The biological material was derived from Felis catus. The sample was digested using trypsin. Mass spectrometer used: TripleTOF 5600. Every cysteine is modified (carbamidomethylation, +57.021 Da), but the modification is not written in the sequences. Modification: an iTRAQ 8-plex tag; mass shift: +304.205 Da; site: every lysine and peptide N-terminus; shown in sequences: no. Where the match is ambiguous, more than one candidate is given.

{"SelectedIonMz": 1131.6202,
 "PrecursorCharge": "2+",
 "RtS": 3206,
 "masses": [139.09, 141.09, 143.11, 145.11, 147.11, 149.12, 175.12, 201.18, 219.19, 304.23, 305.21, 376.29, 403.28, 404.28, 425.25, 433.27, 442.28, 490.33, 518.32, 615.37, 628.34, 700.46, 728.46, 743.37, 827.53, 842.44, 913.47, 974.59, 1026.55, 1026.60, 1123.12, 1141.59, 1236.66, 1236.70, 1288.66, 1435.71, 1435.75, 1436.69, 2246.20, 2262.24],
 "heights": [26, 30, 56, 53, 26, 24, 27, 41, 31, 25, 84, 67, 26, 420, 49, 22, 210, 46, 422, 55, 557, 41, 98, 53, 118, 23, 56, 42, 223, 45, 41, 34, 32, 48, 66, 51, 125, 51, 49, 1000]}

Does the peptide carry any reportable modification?
None.

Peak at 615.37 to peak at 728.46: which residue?
The gap is 113.09, which matches leucine or isoleucine (L/I), residue mass 113.08.

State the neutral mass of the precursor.
Mass (neutral) 2261.226 Da, computed as (m/z − 1.00728) × 2.

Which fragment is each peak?
- 2262.24: prec
- 628.34: y6
- 518.32: b2
- 404.28: b1
- 1026.55: y10
- 442.28: y4
- 827.53: b5
- 728.46: b4
- 305.21: intact tag
- 376.29: a1
- 1288.66: y12
- 913.47: y9
- 615.37: b3
- 743.37: y7
- 1435.71: y13
- 425.25: y4-NH3
- 1236.70: b8
- 490.33: a2
- 974.59: b6
- 1123.12: prec-NH3^2
- 1141.59: y11
- 175.12: y1
- 842.44: y8

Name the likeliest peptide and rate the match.
VNPIVFFDIAVDGEPLGR, 0.99

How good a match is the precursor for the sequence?
Calculated m/z 1131.6254 implies an error of -4.6 ppm.

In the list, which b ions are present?
b1, b2, b3, b4, b5, b6 and b8.

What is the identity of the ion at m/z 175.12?
m/z 175.12, ion y1, the last residue (R), charge 1+.

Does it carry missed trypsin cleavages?
Zero.